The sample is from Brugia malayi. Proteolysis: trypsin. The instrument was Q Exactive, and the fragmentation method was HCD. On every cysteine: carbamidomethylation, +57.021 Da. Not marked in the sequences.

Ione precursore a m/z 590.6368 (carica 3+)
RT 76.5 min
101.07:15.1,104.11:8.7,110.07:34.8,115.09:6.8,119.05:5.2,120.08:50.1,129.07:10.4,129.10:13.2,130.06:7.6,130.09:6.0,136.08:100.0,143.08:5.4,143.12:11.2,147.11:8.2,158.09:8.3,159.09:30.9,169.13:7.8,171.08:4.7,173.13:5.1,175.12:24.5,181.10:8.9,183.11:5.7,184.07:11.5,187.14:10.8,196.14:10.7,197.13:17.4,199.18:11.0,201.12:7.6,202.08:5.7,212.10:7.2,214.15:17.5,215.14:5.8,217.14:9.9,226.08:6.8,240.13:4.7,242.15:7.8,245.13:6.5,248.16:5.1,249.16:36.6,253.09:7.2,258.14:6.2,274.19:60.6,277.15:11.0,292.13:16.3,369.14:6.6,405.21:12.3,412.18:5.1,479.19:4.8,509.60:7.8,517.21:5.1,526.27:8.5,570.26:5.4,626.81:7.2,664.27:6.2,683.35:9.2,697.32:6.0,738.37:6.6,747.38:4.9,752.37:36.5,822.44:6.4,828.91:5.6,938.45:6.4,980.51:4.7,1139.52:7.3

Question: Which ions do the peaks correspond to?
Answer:
mz,ion
101.07,imm. Q
110.07,imm. H
136.08,imm. Y
158.09,y1-NH3
159.09,imm. W
173.13,LS-CO internal
175.12,y1
183.11,LS-H2O internal
184.07,SN-H2O internal
201.12,LS internal
202.08,SN internal
214.15,QI-CO internal
242.15,QI internal
249.16,a2
253.09,HD internal
274.19,y2
277.15,b2
292.13,YQ internal
405.21,b3
479.19,PEHD internal
526.27,y4
570.26,y9^2+
626.81,y10^2+
683.35,y11^2+
738.37,y12-H2O^2+
747.38,y12^2+
752.37,y6
828.91,y13^2+
938.45,y7
1139.52,y9

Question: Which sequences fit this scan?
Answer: IYQILSNWPEHDVR (confident, 99%)